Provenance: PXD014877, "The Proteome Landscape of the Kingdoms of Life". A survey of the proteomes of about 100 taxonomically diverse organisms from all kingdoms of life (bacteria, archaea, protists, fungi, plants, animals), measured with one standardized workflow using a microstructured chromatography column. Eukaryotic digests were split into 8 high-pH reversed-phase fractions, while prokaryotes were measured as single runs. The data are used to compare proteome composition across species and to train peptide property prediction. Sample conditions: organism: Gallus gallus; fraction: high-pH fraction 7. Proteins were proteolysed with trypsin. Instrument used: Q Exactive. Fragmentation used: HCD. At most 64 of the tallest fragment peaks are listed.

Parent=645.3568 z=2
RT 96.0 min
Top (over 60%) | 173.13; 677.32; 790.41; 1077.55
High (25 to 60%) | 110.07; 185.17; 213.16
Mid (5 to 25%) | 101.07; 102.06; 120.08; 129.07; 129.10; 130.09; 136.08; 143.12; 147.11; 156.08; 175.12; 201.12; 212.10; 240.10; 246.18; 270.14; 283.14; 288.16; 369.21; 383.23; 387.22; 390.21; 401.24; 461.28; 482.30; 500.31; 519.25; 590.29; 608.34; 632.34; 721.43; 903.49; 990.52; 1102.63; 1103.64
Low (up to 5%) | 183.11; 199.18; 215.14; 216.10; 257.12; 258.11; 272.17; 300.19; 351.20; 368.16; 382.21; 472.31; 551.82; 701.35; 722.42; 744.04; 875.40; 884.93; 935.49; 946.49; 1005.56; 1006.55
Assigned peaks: 175.12 (y1 +R), 390.21 (y4 +SAG), 519.25 (y5 +E), 590.29 (y6 +A), 677.32 (y7 +S), 790.41 (y8 +I), 903.49 (y9 +L), 990.52 (y10 +S), 1077.55 (y11 +S), 213.16 (b2 +LV), 300.19 (b3 +S), 387.22 (b4 +S), 500.31 (b5 +L), 369.21 (b4-H2O), 482.30 (b5-H2O), 185.17 (a2), 472.31 (a5), 101.07 (internal-AG-CO), 129.07 (internal-AG), 173.13 (internal-SL-CO), 183.11 (internal-SL-H2O), 201.12 (internal-SL), 216.10 (internal-SAG), 270.14 (internal-SSL-H2O), 288.16 (internal-SSL), 401.24 (internal-SSLI), 102.06 (immonium E)
Top candidate: LVSSLISAESAGR - very high, 99%
Calculated monoisotopic mass: 1288.6987 Da
Mass error: +0.3 ppm
Cleavages seen: 9 of 12
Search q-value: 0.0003